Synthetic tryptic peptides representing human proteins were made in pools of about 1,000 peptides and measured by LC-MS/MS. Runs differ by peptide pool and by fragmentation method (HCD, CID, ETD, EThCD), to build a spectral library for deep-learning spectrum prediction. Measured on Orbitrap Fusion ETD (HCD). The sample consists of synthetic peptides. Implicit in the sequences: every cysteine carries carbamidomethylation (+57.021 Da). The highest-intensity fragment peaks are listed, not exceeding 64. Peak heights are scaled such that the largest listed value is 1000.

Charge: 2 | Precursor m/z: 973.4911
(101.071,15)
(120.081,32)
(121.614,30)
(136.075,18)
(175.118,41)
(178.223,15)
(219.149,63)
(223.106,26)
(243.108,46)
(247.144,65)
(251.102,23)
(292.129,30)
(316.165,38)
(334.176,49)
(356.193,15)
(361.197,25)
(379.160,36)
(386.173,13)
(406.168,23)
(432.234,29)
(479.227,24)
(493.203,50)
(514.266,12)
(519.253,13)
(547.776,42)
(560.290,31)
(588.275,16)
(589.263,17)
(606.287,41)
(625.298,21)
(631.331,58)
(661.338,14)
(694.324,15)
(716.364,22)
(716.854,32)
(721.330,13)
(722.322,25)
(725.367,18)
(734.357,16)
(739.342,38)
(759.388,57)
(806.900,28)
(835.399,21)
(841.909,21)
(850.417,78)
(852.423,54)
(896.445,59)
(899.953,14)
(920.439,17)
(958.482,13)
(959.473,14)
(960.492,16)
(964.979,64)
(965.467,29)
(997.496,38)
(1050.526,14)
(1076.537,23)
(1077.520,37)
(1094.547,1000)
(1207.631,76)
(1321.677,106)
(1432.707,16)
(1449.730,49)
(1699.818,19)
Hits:
1. FVSYQNIPTHQAQAWR 99%
Modifications: none
Elemental formula: C89H128N26O24
Bond coverage: 15 of 15
Neutral mass: 1944.968 Da
Order taken from the database: none
Interpreted peaks:
* 101.07 = imm(Q)
* 120.08 = imm(F)
* 136.08 = imm(Y)
* 175.12 = y1
* 219.15 = a2
* 223.11 = internal SY-CO
* 243.11 = internal QN
* 247.14 = b2
* 251.10 = internal SY
* 292.13 = internal YQ
* 316.17 = b3-H2O
* 334.18 = b3
* 356.19 = internal QNI
* 361.20 = y2
* 379.16 = internal SYQ
* 406.17 = internal YQN
* 432.23 = y3
* 479.23 = b4-H2O
* 493.20 = internal SYQN
* 519.25 = internal YQNI
* 547.78 = y9++
* 560.29 = y4
* 625.30 = b5
* 631.33 = y5
* 661.34 = y11++
* 716.36 = y12-H2O++
* 716.85 = y12-NH3++
* 721.33 = b6-H2O
* 725.37 = y12++
* 739.34 = b6
* 759.39 = y6
* 806.90 = y13++
* 835.40 = b7-NH3
* 841.91 = y14-NH3++
* 850.42 = y14++
* 852.42 = b7
* 896.45 = y7
* 899.95 = y15++
* 964.98 = p-NH3++
* 965.47 = p-NH3++ iso1
* 997.50 = y8
* 1050.53 = b9
* 1076.54 = y9-H2O
* 1077.52 = y9-NH3
* 1094.55 = y9
* 1207.63 = y10
* 1321.68 = y11
* 1432.71 = y12-NH3
* 1449.73 = y12
* 1699.82 = y14